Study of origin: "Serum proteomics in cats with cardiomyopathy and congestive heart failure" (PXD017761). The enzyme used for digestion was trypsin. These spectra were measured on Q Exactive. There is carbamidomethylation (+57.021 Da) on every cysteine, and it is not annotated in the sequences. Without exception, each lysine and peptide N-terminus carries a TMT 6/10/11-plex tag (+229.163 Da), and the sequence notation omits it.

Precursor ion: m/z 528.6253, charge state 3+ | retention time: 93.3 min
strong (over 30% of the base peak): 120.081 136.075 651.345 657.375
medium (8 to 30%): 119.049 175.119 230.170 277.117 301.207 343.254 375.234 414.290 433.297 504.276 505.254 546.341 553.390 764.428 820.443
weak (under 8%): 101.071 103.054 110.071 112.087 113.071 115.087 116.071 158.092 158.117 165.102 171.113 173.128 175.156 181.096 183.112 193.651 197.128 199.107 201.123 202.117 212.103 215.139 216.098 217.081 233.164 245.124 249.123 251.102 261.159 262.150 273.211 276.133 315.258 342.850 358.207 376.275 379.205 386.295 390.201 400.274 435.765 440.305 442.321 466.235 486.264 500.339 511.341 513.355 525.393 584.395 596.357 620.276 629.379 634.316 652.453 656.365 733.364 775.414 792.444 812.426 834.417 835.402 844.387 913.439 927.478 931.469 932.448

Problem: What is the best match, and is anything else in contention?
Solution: AIDQYIFELSR
Probability: 0.99

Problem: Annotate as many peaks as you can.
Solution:
175.119 → y1
262.150 → y2
375.234 → y3
504.276 → y4
651.345 → y5
764.428 → y6
301.207 → b1
414.290 → b2
657.375 → b4
820.443 → b5
158.092 → y1-NH3
245.124 → y2-NH3
358.207 → y3-NH3
486.264 → y4-H2O
634.316 → y5-NH3
273.211 → a1
386.295 → a2
629.379 → a4
792.444 → a5
173.128 → int. LS-CO
183.112 → int. LS-H2O
201.123 → int. LS
233.164 → int. IF-CO
249.123 → int. FE-CO
261.159 → int. IF
277.117 → int. FE
390.201 → int. IFE
101.071 → Q immonium
112.087 → R-NH3 immonium
120.081 → F immonium
136.075 → Y immonium
230.170 → cleaved tag

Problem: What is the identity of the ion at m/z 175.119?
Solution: It is y1 at m/z 175.119: the last residue (R), charge 1+.

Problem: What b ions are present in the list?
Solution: b1, b2, b4 and b5.

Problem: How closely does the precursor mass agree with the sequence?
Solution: Using the theoretical m/z of 528.6259, one obtains an error of -1.1 ppm.

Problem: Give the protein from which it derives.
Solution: Vitamin D-binding protein (GC, A0ABI7XRM3), residues 342 to 352.